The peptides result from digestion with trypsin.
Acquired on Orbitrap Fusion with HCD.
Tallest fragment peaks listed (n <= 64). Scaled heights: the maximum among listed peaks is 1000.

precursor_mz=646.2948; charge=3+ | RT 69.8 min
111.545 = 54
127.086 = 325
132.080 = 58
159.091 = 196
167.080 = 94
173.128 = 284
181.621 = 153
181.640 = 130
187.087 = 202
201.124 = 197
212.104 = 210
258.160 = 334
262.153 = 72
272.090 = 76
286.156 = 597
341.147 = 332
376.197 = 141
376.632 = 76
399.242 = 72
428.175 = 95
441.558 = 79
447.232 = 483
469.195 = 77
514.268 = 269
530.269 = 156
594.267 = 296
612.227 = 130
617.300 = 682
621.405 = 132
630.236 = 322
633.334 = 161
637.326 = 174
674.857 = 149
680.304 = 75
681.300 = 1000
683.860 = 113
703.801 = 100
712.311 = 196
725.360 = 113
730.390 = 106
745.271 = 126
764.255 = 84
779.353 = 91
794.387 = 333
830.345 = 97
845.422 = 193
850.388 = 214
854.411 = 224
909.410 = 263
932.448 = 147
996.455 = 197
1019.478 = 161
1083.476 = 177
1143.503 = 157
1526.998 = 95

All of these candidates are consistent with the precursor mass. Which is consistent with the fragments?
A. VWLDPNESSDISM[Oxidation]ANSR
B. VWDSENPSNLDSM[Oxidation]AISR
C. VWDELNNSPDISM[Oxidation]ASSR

A. How many b and y ions match? 16 for A, 2 for B and 2 for C.

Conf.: confident
Fragment annotation:
y2 +SR	262.153
y3 +N	376.197
y4 +A	447.232
y5 +M[Oxidation]	594.267
y6 +S	681.300
y7 +I	794.387
y8 +D	909.410
y9 +S	996.455
y10 +S	1083.476
y13++ +PNE	712.311
b2 +VW	286.156
b3 +L	399.242
b4 +D	514.268
b6 +PN	725.360
b7 +E	854.411
b10 +SSD	1143.503
y5-CH4SO	530.269
y6-CH4SO	617.300
y7-CH4SO	730.390
y9-CH4SO	932.448
y10-CH4SO	1019.478
y13-NH3++	703.801
a2	258.160
IS-CO internal	173.128
IS internal	201.124
PN internal	212.104
PNE internal	341.147
PNESSD internal	630.236
imm(W)	159.091